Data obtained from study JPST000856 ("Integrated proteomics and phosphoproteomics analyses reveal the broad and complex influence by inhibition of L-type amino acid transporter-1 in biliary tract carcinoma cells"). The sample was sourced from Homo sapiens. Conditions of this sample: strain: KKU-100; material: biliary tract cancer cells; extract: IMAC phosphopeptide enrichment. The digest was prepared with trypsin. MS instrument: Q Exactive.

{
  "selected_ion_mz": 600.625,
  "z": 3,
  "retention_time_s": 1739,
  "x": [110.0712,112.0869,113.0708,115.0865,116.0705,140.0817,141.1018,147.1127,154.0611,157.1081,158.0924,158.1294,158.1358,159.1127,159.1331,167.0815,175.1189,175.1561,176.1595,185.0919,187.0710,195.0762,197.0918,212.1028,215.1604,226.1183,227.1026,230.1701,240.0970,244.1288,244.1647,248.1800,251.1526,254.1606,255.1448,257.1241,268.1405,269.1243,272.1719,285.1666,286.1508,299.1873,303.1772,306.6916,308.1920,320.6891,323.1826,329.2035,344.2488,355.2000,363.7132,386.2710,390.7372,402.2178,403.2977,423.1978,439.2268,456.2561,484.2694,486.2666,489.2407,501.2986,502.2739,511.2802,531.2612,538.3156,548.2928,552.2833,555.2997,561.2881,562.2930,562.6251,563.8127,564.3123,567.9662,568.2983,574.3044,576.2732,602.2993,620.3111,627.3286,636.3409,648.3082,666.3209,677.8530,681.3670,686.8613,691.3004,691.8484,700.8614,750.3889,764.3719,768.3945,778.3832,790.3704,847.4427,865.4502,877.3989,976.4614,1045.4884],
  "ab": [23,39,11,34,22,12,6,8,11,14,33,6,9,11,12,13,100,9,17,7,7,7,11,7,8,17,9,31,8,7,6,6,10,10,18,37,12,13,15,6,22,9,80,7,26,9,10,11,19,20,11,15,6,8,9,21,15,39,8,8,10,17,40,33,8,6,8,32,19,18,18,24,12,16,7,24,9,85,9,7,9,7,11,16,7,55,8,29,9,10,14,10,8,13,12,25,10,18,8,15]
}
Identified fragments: 175.12 [y1]; 303.18 [y2]; 489.24 [y4]; 576.27 [y5]; 691.30 [y6]; 790.37 [y7]; 877.40 [y8]; 976.46 [y9]; 386.27 [b1]; 501.30 [b2]; 251.15 [b2++]; 329.20 [b3++]; 157.11 [y1-H2O]; 158.09 [y1-NH3]; 285.17 [y2-H2O]; 286.15 [y2-NH3]; 1045.49 [y10-H3PO4]; 484.27 [b2-NH3]; 320.69 [b3-NH3++]; 363.71 [b4-H3PO4++]; 563.81 [b8-H3PO4++]; 567.97 [precursor-H3PO4+++]; 112.09 [imm(R-NH3)]; 230.17 [cleaved tag]; 564.31 [b8-H3PO4++ isotope]
Rank 1: (+229.16)-RDRS(+79.97)VSVDSGEQR [very strong, 98%]
Calculated monoisotopic mass: 1798.8526 Da
Bond coverage: 11 of 12
Protein: B-cell CLL/lymphoma 9-like protein (BCL9L, Q86UU0)
Protein positions: 113-125
Organism: Homo sapiens
Observed mass: 1798.853 Da
Stretches of unproven order: G10-E11